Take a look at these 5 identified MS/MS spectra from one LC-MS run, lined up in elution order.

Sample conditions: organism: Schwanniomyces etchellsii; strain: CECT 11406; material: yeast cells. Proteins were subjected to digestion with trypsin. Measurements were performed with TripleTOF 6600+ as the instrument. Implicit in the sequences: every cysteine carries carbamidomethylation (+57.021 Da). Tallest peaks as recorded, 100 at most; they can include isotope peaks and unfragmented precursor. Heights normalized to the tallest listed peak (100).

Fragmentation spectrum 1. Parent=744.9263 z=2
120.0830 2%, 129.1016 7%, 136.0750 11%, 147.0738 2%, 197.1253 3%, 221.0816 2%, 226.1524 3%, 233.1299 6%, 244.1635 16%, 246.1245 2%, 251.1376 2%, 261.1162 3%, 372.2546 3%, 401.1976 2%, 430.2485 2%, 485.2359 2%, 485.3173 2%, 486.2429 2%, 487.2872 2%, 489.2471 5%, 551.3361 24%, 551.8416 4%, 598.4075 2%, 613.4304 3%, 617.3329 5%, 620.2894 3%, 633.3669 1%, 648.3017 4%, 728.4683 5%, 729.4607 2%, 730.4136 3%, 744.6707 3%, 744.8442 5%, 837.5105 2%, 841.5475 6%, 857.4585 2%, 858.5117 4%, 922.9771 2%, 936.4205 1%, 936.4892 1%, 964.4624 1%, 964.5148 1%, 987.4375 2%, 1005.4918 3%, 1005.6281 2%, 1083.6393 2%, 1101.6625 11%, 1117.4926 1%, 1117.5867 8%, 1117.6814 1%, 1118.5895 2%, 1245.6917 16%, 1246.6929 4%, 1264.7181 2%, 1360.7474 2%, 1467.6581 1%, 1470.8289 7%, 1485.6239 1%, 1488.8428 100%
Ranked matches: {"[Gln->pyro-Glu]-QLYPYIDKIKPK": "99%"}
PTMs: cyclisation to pyroglutamate on the N-terminus
Precursor mass error: -0.5 ppm
Explained intensity: 75%
Backbone bonds with an ion: 8 of 11
Order not shown by the fragments: Q1-L2, K8-I9, P11-K12
Fragment assignments: 129.1016 y1-18; 136.0750 imm Y; 197.1253 a2; 226.1524 y2-18; 244.1635 y2; 372.2546 y3; 485.2359 b4; 486.2429 b4 13C; 551.3361 y9^2+; 551.8416 y9^2+ 13C; 613.4304 y5; 648.3017 b5; 728.4683 y6; 730.4136 PYIDKI internal; 841.5475 y7; 1083.6393 y9-18; 1101.6625 y9; 1117.5867 b9; 1118.5895 b9 13C; 1245.6917 b10; 1246.6929 b10 13C; 1264.7181 y10; 1488.8428 p

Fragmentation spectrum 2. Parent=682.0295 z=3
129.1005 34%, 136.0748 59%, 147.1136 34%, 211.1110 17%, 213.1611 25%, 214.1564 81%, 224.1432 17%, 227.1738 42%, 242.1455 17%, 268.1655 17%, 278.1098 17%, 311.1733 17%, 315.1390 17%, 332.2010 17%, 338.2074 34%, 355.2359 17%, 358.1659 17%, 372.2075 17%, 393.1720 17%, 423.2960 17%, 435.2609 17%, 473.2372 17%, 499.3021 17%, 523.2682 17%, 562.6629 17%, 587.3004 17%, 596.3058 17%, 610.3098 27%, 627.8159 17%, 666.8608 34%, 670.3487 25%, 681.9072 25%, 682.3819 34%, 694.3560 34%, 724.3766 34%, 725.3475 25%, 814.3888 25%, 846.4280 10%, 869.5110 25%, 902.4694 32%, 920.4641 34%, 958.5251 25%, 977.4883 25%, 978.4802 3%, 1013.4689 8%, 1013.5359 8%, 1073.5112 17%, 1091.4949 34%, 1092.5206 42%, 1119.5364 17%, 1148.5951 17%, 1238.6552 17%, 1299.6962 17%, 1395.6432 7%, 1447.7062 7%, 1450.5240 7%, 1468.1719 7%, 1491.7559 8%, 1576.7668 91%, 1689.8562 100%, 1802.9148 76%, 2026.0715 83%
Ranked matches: {"QLILEDLKNYNINYYK": "99%"}
PTMs: none
Precursor mass error: -0.5 ppm
Explained intensity: 47%
Backbone bonds with an ion: 11 of 15
Order not shown by the fragments: Y10-N13
Fragment assignments: 136.0748 imm Y; 147.1136 y1; 214.1564 a2; 224.1432 b2-18; 227.1738 LI internal; 242.1455 b2; 338.2074 b3-17; 355.2359 b3; 473.2372 y3; 610.3098 y9^2+; 666.8608 y10^2+; 724.3766 y11^2+; 958.5251 y15^2+; 977.4883 y7; 1091.4949 y8; 1447.7062 y11; 1576.7668 y12; 1689.8562 y13; 1802.9148 y14

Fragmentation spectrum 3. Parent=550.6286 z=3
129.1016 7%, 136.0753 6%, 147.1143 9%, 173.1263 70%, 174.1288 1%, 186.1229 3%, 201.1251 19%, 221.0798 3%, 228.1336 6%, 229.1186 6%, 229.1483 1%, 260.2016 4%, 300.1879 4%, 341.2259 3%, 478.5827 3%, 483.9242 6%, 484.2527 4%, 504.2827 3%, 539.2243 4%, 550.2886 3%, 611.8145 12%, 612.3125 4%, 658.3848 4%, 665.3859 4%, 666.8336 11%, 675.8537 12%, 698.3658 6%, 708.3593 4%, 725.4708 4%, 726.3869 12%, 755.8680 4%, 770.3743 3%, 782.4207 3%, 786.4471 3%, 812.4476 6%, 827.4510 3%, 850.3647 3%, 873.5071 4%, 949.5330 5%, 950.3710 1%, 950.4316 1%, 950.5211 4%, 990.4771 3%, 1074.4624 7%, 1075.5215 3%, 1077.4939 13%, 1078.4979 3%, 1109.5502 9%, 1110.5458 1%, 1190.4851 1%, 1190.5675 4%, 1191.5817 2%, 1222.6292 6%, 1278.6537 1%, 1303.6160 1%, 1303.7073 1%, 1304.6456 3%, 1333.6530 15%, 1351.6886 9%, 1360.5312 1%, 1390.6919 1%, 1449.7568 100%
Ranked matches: {"SIVQLCHFYEIIK": "99%"}
PTMs: only the fixed ones
Precursor mass error: -0.4 ppm
Explained intensity: 69%
Backbone bonds with an ion: 9 of 12
Order not shown by the fragments: S1-I2, Y9-I11
Fragment assignments: 129.1016 y1-18; 136.0753 imm Y; 147.1143 y1; 173.1263 a2; 174.1288 a2 13C; 201.1251 b2; 228.1336 VQ internal; 260.2016 y2; 300.1879 b3; 483.9242 y11^3+; 484.2527 b8-18^2+; 611.8145 y9^2+; 612.3125 y9^2+ 13C; 665.3859 y5; 666.8336 y10-18^2+; 675.8537 y10^2+; 812.4476 y6; 949.5330 y7; 1109.5502 y8; 1110.5458 y8 13C; 1222.6292 y9; 1333.6530 y10-17; 1390.6919 b11; 1449.7568 y11

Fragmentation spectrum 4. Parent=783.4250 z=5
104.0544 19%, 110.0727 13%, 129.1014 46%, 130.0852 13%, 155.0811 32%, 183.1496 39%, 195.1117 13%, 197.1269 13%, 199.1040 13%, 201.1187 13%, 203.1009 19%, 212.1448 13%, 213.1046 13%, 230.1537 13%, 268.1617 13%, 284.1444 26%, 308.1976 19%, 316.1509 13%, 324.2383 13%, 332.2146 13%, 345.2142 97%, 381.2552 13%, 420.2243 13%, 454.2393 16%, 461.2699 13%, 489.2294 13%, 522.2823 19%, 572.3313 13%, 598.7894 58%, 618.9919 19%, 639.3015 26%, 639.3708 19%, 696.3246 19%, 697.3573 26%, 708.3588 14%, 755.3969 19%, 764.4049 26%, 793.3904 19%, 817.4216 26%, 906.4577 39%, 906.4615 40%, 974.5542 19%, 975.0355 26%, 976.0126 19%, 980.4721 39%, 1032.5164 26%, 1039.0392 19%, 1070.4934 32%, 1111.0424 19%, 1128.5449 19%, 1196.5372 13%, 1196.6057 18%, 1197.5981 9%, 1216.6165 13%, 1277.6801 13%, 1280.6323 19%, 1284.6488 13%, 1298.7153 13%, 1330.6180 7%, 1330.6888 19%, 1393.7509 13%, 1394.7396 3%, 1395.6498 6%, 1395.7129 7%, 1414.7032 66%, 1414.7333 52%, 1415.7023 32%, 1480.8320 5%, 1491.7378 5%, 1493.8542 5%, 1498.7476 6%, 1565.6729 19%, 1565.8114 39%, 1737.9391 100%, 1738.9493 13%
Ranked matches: {"LPGISETAHIFAGVDVTKEPIPILPTVHYNMGGIPTK": "90%"}
PTMs: none
Precursor mass error: +0.7 ppm
Explained intensity: 44%
Backbone bonds with an ion: 14 of 36
Order not shown by the fragments: L1-G3, S5-H9, I10-V14, D15-E19, P20-I21, P22-I23, V27-H28, N30-M31, G32-I34, P35-K37
Fragment assignments: 104.0544 imm M; 110.0727 imm H; 129.1014 y1-18; 130.0852 y1-17; 183.1496 a2; 230.1537 y2-18; 268.1617 b3; 308.1976 PIP internal; 316.1509 DVT internal; 345.2142 y3; 381.2552 b4; 572.3313 y6; 755.3969 y14-18^2+; 764.4049 y14^2+; 817.4216 y8; 906.4615 b9; 974.5542 y18^2+; 980.4721 y9; 1216.6165 y11; 1298.7153 b25^2+; 1393.7509 b14; 1414.7032 y13; 1415.7023 y13 13C; 1737.9391 y16; 1738.9493 y16 13C

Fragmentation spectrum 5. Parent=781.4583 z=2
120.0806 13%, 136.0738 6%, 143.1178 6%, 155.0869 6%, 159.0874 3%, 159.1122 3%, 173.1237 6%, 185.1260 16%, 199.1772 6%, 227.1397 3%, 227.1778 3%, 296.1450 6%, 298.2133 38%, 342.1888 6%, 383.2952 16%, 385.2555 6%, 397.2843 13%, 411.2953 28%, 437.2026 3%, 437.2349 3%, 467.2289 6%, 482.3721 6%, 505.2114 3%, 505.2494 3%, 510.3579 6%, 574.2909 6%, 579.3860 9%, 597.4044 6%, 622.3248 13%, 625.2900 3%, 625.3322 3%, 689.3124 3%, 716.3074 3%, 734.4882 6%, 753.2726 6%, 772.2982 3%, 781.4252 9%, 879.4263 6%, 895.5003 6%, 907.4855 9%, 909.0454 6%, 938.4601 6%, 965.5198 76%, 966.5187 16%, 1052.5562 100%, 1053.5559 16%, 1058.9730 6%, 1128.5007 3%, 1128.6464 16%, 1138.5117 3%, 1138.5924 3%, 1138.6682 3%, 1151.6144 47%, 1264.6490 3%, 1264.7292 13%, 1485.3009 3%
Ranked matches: {"LALLVSPFVFTQAR": "90%"}
PTMs: none
Precursor mass error: -0.5 ppm
Explained intensity: 64%
Backbone bonds with an ion: 6 of 13
Order not shown by the fragments: L1-A2, P7-V9, F10-R14
Fragment assignments: 120.0806 imm F; 185.1260 b2; 298.2133 b3; 411.2953 b4; 482.3721 a5; 510.3579 b5; 579.3860 b6-18; 597.4044 b6; 622.3248 y5; 965.5198 y8; 966.5187 y8 13C; 1052.5562 y9; 1053.5559 y9 13C; 1151.6144 y10; 1264.7292 y11